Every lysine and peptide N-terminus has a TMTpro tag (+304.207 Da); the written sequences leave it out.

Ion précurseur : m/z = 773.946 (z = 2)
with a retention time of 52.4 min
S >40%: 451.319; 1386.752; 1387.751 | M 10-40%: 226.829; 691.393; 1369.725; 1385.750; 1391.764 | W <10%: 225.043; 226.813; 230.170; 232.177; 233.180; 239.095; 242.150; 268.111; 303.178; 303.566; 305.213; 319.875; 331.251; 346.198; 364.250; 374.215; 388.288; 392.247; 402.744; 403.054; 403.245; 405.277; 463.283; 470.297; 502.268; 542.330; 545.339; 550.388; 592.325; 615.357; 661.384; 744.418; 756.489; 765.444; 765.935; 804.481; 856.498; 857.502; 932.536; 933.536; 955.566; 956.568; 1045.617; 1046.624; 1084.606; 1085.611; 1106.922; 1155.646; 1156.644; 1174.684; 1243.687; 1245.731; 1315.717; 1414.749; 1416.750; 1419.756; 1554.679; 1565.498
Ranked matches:
1. SAEVIQIQAQR - 90%
Molecular formula: C60[13C]7H116N18[15N]2O21
Calculated mass: 1545.8799 Da
Explained intensity: 16%
Neutral mass: 1545.877 Da
Order not shown by the fragments: Q10-R11
Peak assignments:
303.178,y2
374.215,y3
502.268,y4
615.357,y5
856.498,y7
955.566,y8
1084.606,y9
1155.646,y10
392.247,b1
463.283,b2
592.325,b3
691.393,b4
804.481,b5
932.536,b6
1045.617,b7
1156.644,b8-NH3
364.250,a1
305.213,tag ion
1046.624,b7+i

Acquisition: The digesting enzyme was trypsin. Instrument for these spectra: Orbitrap Fusion Lumos.